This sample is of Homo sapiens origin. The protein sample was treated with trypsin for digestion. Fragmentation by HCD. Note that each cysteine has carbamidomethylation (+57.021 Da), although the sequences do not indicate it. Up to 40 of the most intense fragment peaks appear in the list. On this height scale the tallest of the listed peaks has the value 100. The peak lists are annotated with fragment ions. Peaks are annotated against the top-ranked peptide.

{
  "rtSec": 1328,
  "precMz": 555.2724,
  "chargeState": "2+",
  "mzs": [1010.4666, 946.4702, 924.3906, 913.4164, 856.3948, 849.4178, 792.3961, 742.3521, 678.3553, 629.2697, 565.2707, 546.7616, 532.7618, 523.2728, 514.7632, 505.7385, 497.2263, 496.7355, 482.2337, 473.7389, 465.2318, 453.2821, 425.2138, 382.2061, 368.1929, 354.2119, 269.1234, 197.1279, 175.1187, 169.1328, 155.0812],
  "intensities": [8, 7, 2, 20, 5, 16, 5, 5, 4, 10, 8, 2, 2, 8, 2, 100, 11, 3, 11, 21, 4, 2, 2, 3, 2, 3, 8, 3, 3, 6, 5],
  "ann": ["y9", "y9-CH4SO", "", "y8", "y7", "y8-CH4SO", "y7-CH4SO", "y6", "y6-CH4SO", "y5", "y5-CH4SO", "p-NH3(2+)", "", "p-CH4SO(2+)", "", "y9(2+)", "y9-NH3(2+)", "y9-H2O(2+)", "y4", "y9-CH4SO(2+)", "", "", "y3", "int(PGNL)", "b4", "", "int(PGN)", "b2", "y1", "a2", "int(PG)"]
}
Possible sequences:
1) VPGNLM(ox)GSYR [confident]
Modified residues: oxidation on M6
Calculated monoisotopic mass: 1108.5335 Da
Mass error: -3.0 ppm
Bond coverage: 8 of 9
Protein match: Gamma-aminobutyric acid receptor subunit delta (GABRD, O14764)
Residues: 383-392
Species: Homo sapiens
Residues whose order the peaks leave open: S8-Y9